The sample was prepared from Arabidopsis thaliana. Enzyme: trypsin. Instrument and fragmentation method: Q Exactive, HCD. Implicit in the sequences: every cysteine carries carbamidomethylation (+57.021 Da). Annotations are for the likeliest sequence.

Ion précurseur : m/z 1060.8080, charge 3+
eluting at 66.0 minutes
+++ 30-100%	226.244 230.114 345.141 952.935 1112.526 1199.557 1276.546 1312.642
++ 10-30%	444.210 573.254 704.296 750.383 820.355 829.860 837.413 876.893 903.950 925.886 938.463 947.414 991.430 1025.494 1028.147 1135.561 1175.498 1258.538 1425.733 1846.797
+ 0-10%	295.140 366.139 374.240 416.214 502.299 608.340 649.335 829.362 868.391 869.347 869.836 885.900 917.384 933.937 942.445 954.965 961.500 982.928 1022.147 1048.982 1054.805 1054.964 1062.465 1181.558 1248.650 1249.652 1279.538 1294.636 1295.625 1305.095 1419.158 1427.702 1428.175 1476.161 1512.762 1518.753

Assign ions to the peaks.
y3 +NLK: 374.240
y4 +Q: 502.299
y5 +M(+15.99): 649.335
y6 +T: 750.383
y7 +S: 837.413
y8 +T: 938.463
y9 +S: 1025.494
y10 +S: 1112.526
y11 +S: 1199.557
y12 +I: 1312.642
y13 +I: 1425.733
y14 +S: 1512.762
y17++ +PS(+79.97)Q: 952.935
y26++: 1476.161
b2 +TQ: 230.114
b3 +D: 345.141
b4 +V: 444.210
b5 +E: 573.254
b6 +M: 704.296
b8 +KD: 947.414
b10 +NN: 1175.498
b11 +T: 1276.546
b17++: 991.430
y9-CH4SO: 961.500
y11-CH4SO: 1135.561
y12-CH4SO: 1248.650
y12-H2O: 1294.636
y12-NH3: 1295.625
y17-H3PO4++: 903.950
b11-H2O: 1258.538
b15-H3PO4++: 829.362
b15-H2O++: 869.347
b15-NH3++: 869.836
b16-H3PO4++: 885.900
b16-H2O++: 925.886
b17-H3PO4++: 942.445
b17-NH3++: 982.928
a4: 416.214
precursor-H3PO4+++: 1028.147
precursor-H2O+++: 1054.805
b15-H3PO4++ M+1: 829.860
y12-CH4SO M+1: 1249.652

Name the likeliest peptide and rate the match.
TQDVEMKDNNTPS(+79.97)QSIISSSTSTM(+15.99)QNLK (95%)

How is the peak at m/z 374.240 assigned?
The signal at m/z 374.240 is annotated y3: the last 3 residues (NLK), charge 1+.

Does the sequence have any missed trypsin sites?
Cleavage did not occur after K7; the total is 1.

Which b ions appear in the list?
b2, b3, b4, b5, b6, b8, b10, b11 and b17.

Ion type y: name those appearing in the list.
y3, y4, y5, y6, y7, y8, y9, y10, y11, y12, y13, y14, y17 and y26.